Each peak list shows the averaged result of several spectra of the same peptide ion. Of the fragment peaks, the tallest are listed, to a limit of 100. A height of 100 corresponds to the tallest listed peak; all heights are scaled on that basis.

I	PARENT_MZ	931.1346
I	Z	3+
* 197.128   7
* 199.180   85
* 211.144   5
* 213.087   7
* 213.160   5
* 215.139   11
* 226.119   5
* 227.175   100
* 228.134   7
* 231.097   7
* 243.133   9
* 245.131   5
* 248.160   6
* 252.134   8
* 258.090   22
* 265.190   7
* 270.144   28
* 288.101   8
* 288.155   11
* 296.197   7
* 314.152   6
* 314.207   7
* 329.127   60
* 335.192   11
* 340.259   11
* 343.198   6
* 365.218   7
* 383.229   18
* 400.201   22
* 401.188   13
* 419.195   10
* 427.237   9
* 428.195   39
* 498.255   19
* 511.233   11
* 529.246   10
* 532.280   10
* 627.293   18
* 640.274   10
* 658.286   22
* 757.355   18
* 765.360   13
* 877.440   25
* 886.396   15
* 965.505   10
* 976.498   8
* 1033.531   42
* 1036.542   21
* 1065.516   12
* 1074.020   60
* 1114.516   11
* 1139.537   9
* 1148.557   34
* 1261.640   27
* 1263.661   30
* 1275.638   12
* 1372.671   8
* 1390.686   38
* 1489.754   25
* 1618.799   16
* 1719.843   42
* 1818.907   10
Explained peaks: 248.160 -> y_2 | 335.192 -> y_3 | 498.255 -> y_4 | 627.293 -> y_5 | 314.152 -> y_5 2+ | 877.440 -> y_7 | 1033.531 -> y_9 | 1148.557 -> y_10 | 1261.640 -> y_11 | 1390.686 -> y_12 | 1489.754 -> y_13 | 1618.799 -> y_14 | 1719.843 -> y_15 | 1818.907 -> y_16 | 1074.020 -> y_20 2+ | 1139.537 -> y_21 2+ | 227.175 -> b_2 | 340.259 -> b_3 | 1372.671 -> y_12-H2O | 199.180 -> a_2 | 213.087 -> int TE-H2O | 213.160 -> int VL | 215.139 -> int EI-CO | 231.097 -> int TE | 243.133 -> int EI | 258.090 -> int PGC | 270.144 -> int LSS-H2O | 288.155 -> int LSS | 296.197 -> int LLS-H2O | 314.207 -> int LLS | 329.127 -> int PGCA | 419.195 -> int LSSM | 428.195 -> int PGCAV | 529.246 -> int PGCAVT
Top hit: ILLSSMPGCAVTEVEIDGVLHEYSTK 0.99
Mods: none | Theoretical neutral mass: 2790.3820 Da | Bond coverage: 17 of 25 | From protein: DNA-directed RNA polymerase subunit alpha (rpoA, P0A7Z4) | Protein positions: 46-71 | Residues the ladder does not order: P7-A10, G18-V19, L20-H21, T25-K26

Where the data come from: This one is from Escherichia coli. Acquired with HCD fragmentation.